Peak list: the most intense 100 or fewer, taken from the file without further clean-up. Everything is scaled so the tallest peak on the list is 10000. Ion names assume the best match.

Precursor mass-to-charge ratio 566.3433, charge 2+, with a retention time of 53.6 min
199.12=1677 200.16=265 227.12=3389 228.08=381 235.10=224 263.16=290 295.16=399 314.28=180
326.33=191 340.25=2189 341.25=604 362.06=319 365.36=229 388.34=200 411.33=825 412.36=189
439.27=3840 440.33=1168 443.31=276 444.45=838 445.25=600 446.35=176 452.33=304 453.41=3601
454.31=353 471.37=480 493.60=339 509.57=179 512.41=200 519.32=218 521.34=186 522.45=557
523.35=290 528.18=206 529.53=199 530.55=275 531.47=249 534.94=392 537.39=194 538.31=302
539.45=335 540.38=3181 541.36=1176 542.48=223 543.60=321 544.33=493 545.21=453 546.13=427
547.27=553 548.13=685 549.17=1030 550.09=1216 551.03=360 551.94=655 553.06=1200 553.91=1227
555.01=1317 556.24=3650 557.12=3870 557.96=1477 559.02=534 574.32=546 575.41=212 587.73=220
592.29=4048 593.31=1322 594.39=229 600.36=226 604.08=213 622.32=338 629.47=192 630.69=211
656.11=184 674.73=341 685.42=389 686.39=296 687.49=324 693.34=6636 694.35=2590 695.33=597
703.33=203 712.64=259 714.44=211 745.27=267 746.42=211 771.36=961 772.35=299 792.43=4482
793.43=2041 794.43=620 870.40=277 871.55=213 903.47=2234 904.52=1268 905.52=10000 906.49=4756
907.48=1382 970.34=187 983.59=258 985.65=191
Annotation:
y8 905.52
y6 693.34
y8 M+1 906.49
y7 792.43
y5 592.29
precursor-H2O++ 557.12
b4 439.27
y8++ 453.41
b2 227.12
b5 540.38
y6 M+1 694.35
b3 340.25
y7 M+1 793.43
a2 199.12
y5 M+1 593.31
b5 M+1 541.36
b4 M+1 440.33
y8-H2O++ 444.45
a4 411.33
b5-H2O 522.45
y5-H2O 574.32
y5-H2O M+1 575.41
a5 512.41
b9 985.65
Top candidate: LIIVTPYNAK
P(correct): 0.98
Modified residues: none
Calculated monoisotopic mass: 1130.6699 Da
Error: +1.9 ppm
Intensity explained: 63%
Precursor neutral mass: 1130.672 Da
Order not shown by the fragments: P6-A9

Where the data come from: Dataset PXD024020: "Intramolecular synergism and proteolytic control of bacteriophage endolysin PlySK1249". Organisms in this study: Streptococcus agalactiae FSL S3-026 and Streptococcus dysgalactiae subsp. equisimilis SK1249. The proteins had been digested by trypsin. Fragment masses are of low resolution, good to about 0.5 m/z.